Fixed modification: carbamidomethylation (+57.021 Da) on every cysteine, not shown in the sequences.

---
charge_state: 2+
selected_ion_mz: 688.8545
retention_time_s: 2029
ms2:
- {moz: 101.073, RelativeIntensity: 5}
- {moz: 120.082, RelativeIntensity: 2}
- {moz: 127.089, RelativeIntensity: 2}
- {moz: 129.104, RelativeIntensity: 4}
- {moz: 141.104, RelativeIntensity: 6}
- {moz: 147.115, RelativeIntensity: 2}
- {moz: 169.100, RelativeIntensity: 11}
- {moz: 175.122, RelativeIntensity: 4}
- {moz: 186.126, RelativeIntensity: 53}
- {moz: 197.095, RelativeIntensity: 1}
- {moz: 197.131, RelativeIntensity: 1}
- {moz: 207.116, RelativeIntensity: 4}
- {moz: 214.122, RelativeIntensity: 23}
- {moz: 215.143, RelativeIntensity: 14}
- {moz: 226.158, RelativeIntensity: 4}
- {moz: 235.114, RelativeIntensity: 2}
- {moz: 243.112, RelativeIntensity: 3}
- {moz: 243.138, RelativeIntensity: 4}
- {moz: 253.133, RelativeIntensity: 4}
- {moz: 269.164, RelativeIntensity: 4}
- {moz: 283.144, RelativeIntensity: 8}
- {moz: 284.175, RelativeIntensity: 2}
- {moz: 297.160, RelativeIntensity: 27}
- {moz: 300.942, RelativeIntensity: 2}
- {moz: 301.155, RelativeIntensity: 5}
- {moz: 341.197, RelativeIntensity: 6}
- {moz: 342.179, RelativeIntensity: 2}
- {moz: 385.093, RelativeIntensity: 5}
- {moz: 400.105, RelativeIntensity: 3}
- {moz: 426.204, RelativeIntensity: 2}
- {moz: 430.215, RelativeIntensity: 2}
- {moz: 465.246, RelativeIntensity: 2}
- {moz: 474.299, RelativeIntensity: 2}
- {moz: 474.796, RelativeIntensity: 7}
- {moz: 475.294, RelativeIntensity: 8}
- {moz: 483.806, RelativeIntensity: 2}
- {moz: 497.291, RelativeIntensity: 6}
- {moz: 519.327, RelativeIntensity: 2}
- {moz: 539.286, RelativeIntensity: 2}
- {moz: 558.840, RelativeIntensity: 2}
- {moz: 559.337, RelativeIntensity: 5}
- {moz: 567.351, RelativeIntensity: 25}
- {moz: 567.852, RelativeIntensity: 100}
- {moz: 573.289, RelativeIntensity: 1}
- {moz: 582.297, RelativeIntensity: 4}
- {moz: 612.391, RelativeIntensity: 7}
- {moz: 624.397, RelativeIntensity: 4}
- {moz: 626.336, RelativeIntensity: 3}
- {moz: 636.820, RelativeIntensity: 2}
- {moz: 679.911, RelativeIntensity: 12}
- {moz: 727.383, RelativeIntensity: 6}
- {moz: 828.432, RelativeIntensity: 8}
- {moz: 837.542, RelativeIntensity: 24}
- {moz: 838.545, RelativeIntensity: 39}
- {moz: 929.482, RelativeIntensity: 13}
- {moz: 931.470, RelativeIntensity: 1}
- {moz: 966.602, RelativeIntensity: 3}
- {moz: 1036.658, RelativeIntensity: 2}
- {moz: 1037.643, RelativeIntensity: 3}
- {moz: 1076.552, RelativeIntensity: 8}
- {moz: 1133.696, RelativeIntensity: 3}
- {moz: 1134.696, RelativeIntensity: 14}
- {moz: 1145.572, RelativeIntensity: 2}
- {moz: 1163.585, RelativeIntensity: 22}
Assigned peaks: 186.126 is a2; 214.122 is b2; 1163.585 is y11; 929.482 is y9; 1076.552 is y10; 828.432 is y8; 283.144 is b3-H2O; 341.197 is y3; 727.383 is y7; 497.291 is y5; 301.155 is b3; 129.104 is y1-H2O; 582.297 is y11 2+; 626.336 is y6; 1145.572 is y11-H2O; 147.115 is y1; 430.215 is b4-H2O; 120.082 is F immonium; 284.175 is y2; 465.246 is y9 2+; 197.095 is b2-NH3; 573.289 is y11-H2O 2+
Proposed peptide: NVSFTTTEGVGHK, confident
Calculated monoisotopic mass: 1375.6732 Da
Precursor mass error: +15.4 ppm
Matched intensity: 33%
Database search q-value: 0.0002
From protein: Prolyl oligopeptidase family serine peptidase (RAK27_17360, A0AAW9K6V8)
Protein positions: 221-233
Order not shown by the fragments: N1-V2, G9-V10
Apparently also in the isolation window: EIPAQPKPVIQR/2 at m/z 688.41, with 175.122 is y1; 243.138 is b2; 539.286 is b5; 612.391 is y5; 837.542 is y7; 1133.696 is y10

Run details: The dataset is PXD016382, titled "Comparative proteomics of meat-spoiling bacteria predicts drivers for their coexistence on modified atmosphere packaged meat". Experimental condition: material: bacterial cells; medium: meat simulation medium; time: exponential growth phase. Digested with trypsin. Note that the data were acquired on Q Exactive HF-X with HCD fragmentation.